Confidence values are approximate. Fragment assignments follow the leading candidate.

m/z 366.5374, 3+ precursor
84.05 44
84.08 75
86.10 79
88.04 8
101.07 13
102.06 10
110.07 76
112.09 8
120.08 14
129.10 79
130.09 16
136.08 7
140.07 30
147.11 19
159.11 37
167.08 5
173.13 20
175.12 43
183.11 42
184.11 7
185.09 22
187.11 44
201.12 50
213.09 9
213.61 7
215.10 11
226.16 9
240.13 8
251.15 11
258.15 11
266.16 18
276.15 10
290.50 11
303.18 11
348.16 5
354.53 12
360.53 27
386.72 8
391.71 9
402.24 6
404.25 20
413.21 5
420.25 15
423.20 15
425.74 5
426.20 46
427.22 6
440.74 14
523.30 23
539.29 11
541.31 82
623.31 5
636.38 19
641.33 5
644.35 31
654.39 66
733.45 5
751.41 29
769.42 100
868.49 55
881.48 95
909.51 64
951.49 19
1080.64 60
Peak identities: 147.11 (y1+ +K) | 276.15 (y2+ +E) | 404.25 (y3+ +K) | 541.31 (y4+ +H) | 654.39 (y5+ +I) | 769.42 (y6+ +D) | 868.49 (y7+ +V) | 951.49 (b8+) | 129.10 (y1-H2O+) | 130.09 (y1-NH3+) | 258.15 (y2-H2O+) | 523.30 (y4-H2O+) | 636.38 (y5-H2O+) | 751.41 (y6-H2O+) | 425.74 (y7-H2O++) | 213.09 (b2-NH3+) | 426.20 (b4-H2O+) | 101.07 (a1+) | 360.53 (precursor-H2O+++) | 173.13 (int(TV-CO)) | 183.11 (int(TV-H2O)) | 187.11 (int(VD-CO)) | 201.12 (int(TV)) | 215.10 (int(VD)) | 251.15 (int(IH)) | 266.16 (int(HK)) | 84.05 (E-H2O immonium) | 84.08 (K-NH3 immonium) | 86.10 (L/I immonium) | 88.04 (D immonium) | 102.06 (E immonium) | 110.07 (H immonium)
Possible peptides: {"QTVDIHKEK": 0.99}
Formula: C47H80N14O16
Calculated monoisotopic mass: 1096.5877 Da
Mass error: +2.5 ppm
Bond coverage: 7 of 8
Precursor neutral mass: 1096.590 Da
Order not shown by the fragments: Q1-T2

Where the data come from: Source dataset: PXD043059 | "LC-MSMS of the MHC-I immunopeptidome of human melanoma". The sample was sourced from Homo sapiens. Sample conditions: extract: MHC class I immunoprecipitated peptides. Was there a digestion step? No, the peptides were measured without protease treatment. Spectra from orbitrap.